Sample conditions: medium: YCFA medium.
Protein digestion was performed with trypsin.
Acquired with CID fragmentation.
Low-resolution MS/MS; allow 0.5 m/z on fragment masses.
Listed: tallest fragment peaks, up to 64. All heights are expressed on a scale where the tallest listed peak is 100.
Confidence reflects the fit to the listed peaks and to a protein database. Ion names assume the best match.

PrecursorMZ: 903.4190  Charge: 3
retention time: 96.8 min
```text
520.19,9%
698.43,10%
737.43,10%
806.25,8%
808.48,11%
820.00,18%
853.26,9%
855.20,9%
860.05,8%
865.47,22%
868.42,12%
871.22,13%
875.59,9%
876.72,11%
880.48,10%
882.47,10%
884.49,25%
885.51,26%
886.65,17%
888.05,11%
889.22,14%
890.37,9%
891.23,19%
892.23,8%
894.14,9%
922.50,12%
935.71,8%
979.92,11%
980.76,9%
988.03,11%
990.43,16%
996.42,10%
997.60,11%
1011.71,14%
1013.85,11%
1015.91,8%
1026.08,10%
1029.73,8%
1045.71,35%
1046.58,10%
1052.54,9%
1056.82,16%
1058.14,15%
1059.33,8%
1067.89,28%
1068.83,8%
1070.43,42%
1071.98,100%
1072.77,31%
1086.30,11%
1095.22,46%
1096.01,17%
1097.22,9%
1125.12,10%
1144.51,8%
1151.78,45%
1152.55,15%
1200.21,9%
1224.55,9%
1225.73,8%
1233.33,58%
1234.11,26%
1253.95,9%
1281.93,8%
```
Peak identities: 698.43 -> y6; 884.49 -> y7; 1070.43 -> y8; 922.50 -> y15²⁺; 979.92 -> y16²⁺; 1045.71 -> y17²⁺; 1095.22 -> y18²⁺; 1151.78 -> y19²⁺; 1233.33 -> y20²⁺; 520.19 -> b4; 865.47 -> b7; 820.00 -> b14²⁺; 1056.82 -> b17²⁺; 1200.21 -> b20²⁺; 1281.93 -> b21²⁺; 1052.54 -> y8-H2O
ID: DKYIVMDENSKDTVWWTTEGYK
Assignment confidence: 0.99
Competing matches: none
PTMs: none
Chemical formula: C122H178N28O40S
Error: -4.6 ppm
Matched intensity: 36%
Backbone bonds with an ion: 12 of 21
From protein: Phosphoenolpyruvate carboxykinase (ATP) (pckA, A0A1M6AEM9)
Taxon: Butyrivibrio fibrisolvens
Order taken from the database: D1-K2, E8-V14, T18-G20